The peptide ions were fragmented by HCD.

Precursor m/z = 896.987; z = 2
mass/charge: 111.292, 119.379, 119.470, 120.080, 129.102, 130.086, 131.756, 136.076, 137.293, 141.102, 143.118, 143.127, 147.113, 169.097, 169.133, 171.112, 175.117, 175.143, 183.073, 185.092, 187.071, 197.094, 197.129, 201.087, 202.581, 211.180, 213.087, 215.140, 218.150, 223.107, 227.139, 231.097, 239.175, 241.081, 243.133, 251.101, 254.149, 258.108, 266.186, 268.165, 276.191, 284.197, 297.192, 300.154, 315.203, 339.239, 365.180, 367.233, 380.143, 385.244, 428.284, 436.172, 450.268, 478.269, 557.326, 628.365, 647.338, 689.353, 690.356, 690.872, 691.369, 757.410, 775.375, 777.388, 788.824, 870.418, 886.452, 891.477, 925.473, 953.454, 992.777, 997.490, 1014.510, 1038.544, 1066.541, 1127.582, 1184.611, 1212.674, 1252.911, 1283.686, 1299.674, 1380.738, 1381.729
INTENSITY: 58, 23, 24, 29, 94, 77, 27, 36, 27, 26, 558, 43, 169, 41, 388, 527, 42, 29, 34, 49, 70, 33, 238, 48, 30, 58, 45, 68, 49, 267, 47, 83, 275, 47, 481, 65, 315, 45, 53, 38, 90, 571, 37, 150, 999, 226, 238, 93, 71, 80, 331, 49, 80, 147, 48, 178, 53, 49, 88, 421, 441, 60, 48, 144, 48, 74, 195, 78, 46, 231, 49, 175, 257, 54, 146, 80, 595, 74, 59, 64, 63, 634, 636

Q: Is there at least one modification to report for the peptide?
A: No.

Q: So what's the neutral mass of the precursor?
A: The value is 1791.959 Da, the product of (m/z − 1.00728) and 2.

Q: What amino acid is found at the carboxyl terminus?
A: Lysine, i.e. K.

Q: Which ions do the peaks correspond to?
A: {"y1-H2O": 129.102, "y1-NH3": 130.086, "PA-CO internal": 141.102, "a2": 143.118, "y1": 147.113, "PA internal": 169.097, "PV-CO internal": 169.133, "b2": 171.112, "PV internal": 197.129, "EA internal": 201.087, "LE-CO internal": 215.140, "y2": 218.150, "LE internal": 243.133, "PVG internal": 254.149, "QE internal": 258.108, "b3-H2O": 266.186, "b3": 284.197, "y3-H2O": 297.192, "y3": 315.203, "PVGL internal": 367.233, "y4": 428.284, "y5": 557.326, "y6": 628.365, "y13++": 690.872, "y13++ 13C": 691.369, "y7": 757.410, "y8": 886.452, "y9-NH3": 997.490, "y9": 1014.510, "y11": 1184.611, "y12": 1283.686, "y13": 1380.738}

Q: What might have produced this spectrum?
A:
1. GILEPVGLQEEAELPAK [0.99]

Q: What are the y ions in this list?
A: y1, y2, y3, y4, y5, y6, y7, y8, y9, y11, y12 and y13.

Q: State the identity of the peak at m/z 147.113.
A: Ion: y1. m/z: 147.113. Corresponds to the last residue (K), charge 1+.